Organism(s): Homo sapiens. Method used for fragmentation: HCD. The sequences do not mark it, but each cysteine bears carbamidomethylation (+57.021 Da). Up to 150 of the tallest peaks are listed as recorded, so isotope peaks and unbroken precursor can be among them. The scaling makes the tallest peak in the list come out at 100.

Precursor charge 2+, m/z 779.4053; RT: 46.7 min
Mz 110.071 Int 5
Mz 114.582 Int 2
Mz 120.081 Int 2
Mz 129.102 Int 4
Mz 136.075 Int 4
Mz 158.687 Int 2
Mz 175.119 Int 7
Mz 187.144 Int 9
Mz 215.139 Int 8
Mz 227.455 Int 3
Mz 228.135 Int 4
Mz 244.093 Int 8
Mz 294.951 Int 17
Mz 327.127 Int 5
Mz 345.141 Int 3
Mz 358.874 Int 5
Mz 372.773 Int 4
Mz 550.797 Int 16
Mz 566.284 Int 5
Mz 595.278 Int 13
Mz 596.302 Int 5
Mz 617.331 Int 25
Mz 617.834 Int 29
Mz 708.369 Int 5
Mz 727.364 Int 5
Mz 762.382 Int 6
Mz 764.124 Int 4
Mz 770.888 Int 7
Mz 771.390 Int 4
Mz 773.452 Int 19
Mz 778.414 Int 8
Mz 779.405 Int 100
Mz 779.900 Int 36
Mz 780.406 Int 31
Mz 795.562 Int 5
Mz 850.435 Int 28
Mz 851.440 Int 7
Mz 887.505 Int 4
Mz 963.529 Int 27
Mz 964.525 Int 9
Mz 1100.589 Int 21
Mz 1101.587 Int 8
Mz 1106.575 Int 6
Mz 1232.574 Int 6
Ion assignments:
mz,ion
110.071,Imm-H
136.075,Imm-Y
175.119,y1+
187.144,internal-TL-CO
215.139,internal-TL
244.093,b2+
327.127,b3-H2O+
345.141,b3+
550.797,y9++
708.369,b6+
762.382,b7-NH3+
770.888,parent-NH3++
771.390,parent-NH3++ M+1
779.405,parent++
779.900,parent++ M+1
780.406,parent++ M+2
850.435,y7+
851.440,y7+ M+1
963.529,y8+
964.525,y8+ M+1
1100.589,y9+
1101.587,y9+ M+1
Candidates, best first:
  NETLHLAVNYIDR	99%
Formula: C68H108N20O22
Share of listed intensity explained: 66%
Bonds covered: 6 of 12
Organism: Homo sapiens